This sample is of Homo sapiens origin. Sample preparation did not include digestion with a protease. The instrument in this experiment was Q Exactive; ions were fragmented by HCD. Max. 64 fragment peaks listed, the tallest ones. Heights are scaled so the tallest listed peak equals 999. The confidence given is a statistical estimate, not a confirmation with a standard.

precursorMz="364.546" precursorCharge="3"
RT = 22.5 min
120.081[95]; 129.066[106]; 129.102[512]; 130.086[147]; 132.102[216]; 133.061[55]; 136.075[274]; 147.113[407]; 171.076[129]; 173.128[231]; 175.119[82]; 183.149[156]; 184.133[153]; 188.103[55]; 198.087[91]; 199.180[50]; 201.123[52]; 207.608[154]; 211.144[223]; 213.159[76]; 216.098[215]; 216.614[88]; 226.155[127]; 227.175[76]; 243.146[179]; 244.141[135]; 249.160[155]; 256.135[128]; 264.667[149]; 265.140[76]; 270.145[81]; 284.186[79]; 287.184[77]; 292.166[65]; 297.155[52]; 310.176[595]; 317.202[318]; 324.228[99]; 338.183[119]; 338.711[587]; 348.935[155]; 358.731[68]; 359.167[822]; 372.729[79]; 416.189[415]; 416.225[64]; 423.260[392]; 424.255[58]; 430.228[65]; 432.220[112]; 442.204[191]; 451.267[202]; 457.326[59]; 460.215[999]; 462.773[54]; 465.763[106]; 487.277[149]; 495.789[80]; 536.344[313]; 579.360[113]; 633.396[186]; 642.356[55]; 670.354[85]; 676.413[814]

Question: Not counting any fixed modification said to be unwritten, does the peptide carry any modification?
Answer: Nope.

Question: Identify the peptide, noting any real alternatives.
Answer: TNTVPKLYR
Confidence in the match: 0.99

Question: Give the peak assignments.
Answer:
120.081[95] unknown; 129.066[106] unknown; 129.102[512] unknown; 130.086[147] unknown; 132.102[216] unknown; 133.061[55] unknown; 136.075[274] immonium Y; 147.113[407] unknown; 171.076[129] unknown; 173.128[231] unknown; 175.119[82] y1; 183.149[156] unknown; 184.133[153] unknown; 188.103[55] a2; 198.087[91] b2-H2O; 199.180[50] unknown; 201.123[52] unknown; 207.608[154] unknown; 211.144[223] unknown; 213.159[76] unknown; 216.098[215] b2; 216.614[88] unknown; 226.155[127] unknown; 227.175[76] unknown; 243.146[179] unknown; 244.141[135] unknown; 249.160[155] unknown; 256.135[128] unknown; 264.667[149] unknown; 265.140[76] unknown; 270.145[81] unknown; 284.186[79] unknown; 287.184[77] unknown; 292.166[65] unknown; 297.155[52] unknown; 310.176[595] unknown; 317.202[318] unknown; 324.228[99] unknown; 338.183[119] y2; 338.711[587] y5²⁺; 348.935[155] unknown; 358.731[68] unknown; 359.167[822] unknown; 372.729[79] unknown; 416.189[415] unknown; 416.225[64] unknown; 423.260[392] unknown; 424.255[58] unknown; 430.228[65] unknown; 432.220[112] unknown; 442.204[191] unknown; 451.267[202] y3; 457.326[59] unknown; 460.215[999] unknown; 462.773[54] unknown; 465.763[106] unknown; 487.277[149] y8-NH3²⁺; 495.789[80] y8²⁺; 536.344[313] unknown; 579.360[113] y4; 633.396[186] unknown; 642.356[55] unknown; 670.354[85] unknown; 676.413[814] y5

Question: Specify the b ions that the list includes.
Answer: b2.